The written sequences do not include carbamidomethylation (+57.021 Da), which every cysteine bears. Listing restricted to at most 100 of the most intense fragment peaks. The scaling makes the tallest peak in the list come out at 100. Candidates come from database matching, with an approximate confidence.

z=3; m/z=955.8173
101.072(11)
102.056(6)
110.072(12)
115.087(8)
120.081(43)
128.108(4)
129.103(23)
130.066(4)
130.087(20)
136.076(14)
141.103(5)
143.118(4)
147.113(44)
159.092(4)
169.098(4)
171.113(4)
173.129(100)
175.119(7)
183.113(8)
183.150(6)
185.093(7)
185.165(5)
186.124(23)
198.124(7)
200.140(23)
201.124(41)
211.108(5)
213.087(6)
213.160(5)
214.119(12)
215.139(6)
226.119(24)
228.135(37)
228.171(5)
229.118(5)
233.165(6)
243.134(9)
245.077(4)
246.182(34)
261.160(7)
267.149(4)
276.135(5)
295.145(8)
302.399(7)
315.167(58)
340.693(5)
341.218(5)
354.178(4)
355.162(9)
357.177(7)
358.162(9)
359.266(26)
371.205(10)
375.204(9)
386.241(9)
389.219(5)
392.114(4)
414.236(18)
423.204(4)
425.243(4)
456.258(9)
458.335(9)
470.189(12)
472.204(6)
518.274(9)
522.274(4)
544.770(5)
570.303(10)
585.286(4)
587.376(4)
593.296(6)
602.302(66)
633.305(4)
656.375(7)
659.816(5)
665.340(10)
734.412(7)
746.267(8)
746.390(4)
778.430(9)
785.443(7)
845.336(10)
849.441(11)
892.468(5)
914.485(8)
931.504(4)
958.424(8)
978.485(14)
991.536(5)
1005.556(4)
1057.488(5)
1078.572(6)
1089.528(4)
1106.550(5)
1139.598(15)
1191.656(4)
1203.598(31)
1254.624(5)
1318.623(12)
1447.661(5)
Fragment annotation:
- 101.07: Imm-Q
- 102.06: Imm-E
- 120.08: Imm-F
- 129.10: y1-H2O
- 130.09: y1-NH3
- 147.11: y1
- 173.13: a2
- 183.11: b2-H2O
- 185.09: internal DP-CO
- 185.17: internal VI-CO
- 186.12: internal NV-CO
- 198.12: internal PQ-CO
- 200.14: internal IN-CO
- 201.12: b2
- 211.11: internal EV-H2O
- 213.09: internal DP
- 213.16: internal VI
- 214.12: internal NV
- 215.14: internal LE-CO
- 226.12: internal PQ
- 228.14: internal IN
- 228.17: y2-H2O
- 229.12: internal EV
- 233.17: internal FL-CO
- 243.13: internal LE
- 245.08: internal ED
- 246.18: y2
- 261.16: internal FL
- 267.15: internal FF-CO
- 276.14: internal QF
- 295.15: internal FF
- 315.17: b3
- 341.22: internal LNL
- 355.16: internal PQE
- 357.18: internal NLE
- 358.16: internal LED
- 359.27: y3
- 371.21: internal K(gg)Q
- 375.20: internal FLN
- 386.24: a4
- 392.11: internal EDM(ox)
- 414.24: b4
- 423.20: internal QFF
- 456.26: internal NVK(gg)
- 458.34: y4
- 470.19: internal EDPQ
- 472.20: internal NLED
- 518.27: internal K(gg)QF
- 522.27: internal FFLN
- 544.77: y9-H2O++
- 570.30: y10-CH4SO++
- 587.38: y5
- 593.30: y10-H2O++
- 602.30: y10++
- 656.38: b5
- 659.82: y11++
- 665.34: internal K(gg)QFF
- 734.41: y6
- 746.27: internal PQEDM(ox)E
- 785.44: y7-CH4SO
- 849.44: y7
- 914.49: y8-CH4SO
- 931.50: b7
- 978.49: y8
- 1078.57: b8
- 1106.55: y9
- 1139.60: y10-CH4SO
- 1191.66: b9
- 1203.60: y10
- 1254.62: y11-CH4SO
- 1318.62: y11
- 1447.66: y12
Proposed peptide: SINVK(gg)QFFLNLEDPQEDM(ox)EVIVK
Conf.: 99%
Competing matches: nothing close
Modified residues: a diglycine remnant of ubiquitin on K5 and oxidation on M18 | Theoretical neutral mass: 2864.4266 Da | Mass error: +1.2 ppm | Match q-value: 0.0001 | Precursor neutral mass: 2864.430 Da | Order not shown by the fragments: S1-I2, Q6-F7, N10-L11

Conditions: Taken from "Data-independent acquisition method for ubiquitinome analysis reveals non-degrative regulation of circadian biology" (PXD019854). The sample under study is from Homo sapiens. Sample details: strain: U2OS; material: cells; treatment: MG132 (proteasome inhibitor); dose: 10 µM; time: 4 h; medium: DMEM with 10% fetal bovine serum; extract: diGly (K-ε-GG) antibody enrichment; fraction: pool P1. For digestion, trypsin was used. Which instrument and fragmentation? Q Exactive and HCD.